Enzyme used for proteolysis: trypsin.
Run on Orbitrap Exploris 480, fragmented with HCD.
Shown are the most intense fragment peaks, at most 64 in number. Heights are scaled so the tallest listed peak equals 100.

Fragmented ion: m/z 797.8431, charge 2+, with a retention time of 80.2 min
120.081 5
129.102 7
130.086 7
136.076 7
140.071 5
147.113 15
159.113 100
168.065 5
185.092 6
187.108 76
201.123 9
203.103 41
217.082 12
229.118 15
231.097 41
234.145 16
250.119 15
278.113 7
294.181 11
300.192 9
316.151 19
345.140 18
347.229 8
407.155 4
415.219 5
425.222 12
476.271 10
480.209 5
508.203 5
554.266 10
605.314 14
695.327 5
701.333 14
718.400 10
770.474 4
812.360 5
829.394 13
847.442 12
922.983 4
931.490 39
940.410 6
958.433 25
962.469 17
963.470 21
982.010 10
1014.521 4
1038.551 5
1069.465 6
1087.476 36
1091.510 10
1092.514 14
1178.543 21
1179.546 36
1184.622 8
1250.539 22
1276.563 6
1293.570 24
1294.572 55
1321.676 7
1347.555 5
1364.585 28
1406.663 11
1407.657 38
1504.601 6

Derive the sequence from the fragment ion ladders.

Neutral precursor mass: 1593.672 Da, from m/z 797.8431 at charge 2+.

y series, C-terminal residue first, counted from water plus a proton (19.018):
y1 147.113: +128.095 = K
y2 294.181: +147.068 = F
y3 425.222: +131.041 = M
y4 554.266: +129.044 = E
y5 701.333: +147.067 = F
y6 829.394: +128.061 = Q
y7 958.433: +129.039 = E
y8 1087.476: +129.043 = E
y9 1250.539: +163.063 = Y
y10 1364.585: +114.046 = N
The last y ion falls 230.09 short of MH+, which corresponds to a mass that would fit E + T, or M + V

b ions read from the N-terminal end; the starting point is a proton (1.007):
b2 231.097: +230.090 = a mass that would fit E + T, or M + V
b3 345.140: +114.043 = N
b4 508.203: +163.063 = Y

The steps fix {230.090}NYEEQFEMFK, where a mass stands for residues that they leave open.

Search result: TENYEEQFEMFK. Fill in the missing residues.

230.090: TE, 230.090 by calculation
Calculated mass 1593.666 Da; observed 1593.672 Da.

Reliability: 0.99
Assigned peaks: b2 231.097; a2 203.103; y8 1087.476; y10 1364.585; y7 958.433; y9 1250.539; b3 345.140; y1 147.113; y5 701.333; y6 829.394; y3 425.222; y2 294.181; y4 554.266; Y immonium 136.076; y1-17 130.086; y1-18 129.102; y8-18 1069.465; y10-17 1347.555; y6-17 812.360; a4 480.209; F immonium 120.081; b4 508.203; int ENY 407.155
Likely also present: SVLDSEDEIEELSK/2 at m/z 796.88, with b2 187.108; y2 234.145; b3 300.192; y3 347.229; b4 415.219; y4 476.271; y5 605.314; y6 718.400; y7 847.442; y8 962.469; y9 1091.510; y10 1178.543; y11 1293.570